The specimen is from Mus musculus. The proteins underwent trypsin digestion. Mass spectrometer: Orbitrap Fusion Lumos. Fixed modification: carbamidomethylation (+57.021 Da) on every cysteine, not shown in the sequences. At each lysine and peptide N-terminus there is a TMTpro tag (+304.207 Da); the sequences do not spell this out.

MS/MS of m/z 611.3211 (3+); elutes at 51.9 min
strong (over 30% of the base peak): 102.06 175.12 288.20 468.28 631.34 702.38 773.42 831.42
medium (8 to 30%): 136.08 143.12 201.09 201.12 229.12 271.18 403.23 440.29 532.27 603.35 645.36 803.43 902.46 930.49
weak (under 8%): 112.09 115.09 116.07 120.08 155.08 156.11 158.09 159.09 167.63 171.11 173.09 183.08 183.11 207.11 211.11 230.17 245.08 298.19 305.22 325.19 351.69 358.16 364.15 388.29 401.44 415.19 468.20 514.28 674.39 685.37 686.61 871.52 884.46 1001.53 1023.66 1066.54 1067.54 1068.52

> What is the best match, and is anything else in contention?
{"YYAEVEAGIEDLR": "firm"}

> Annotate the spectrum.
{"Imm-E": 102.06, "Imm-R-NH3": 112.09, "Imm-Y": 136.08, "int GI-CO": 143.12, "y1-NH3": 158.09, "int GI": 171.11, "int AE-CO": 173.09, "y1": 175.12, "int AE-H2O": 183.08, "int AE": 201.09, "int EV-CO": 201.12, "int EV-H2O": 211.11, "int EV": 229.12, "int ED": 245.08, "y2-NH3": 271.18, "y2": 288.20, "intact tag": 305.22, "y6²⁺": 351.69, "int EVE": 358.16, "int YAE": 364.15, "y3": 403.23, "int GIED": 415.19, "a1": 440.29, "b1": 468.28, "y4": 532.27, "a2": 603.35, "b2": 631.34, "y5": 645.36, "a3": 674.39, "b3": 702.38, "y7": 773.42, "a4": 803.43, "b4": 831.42, "y8": 902.46, "b5": 930.49, "y9": 1001.53}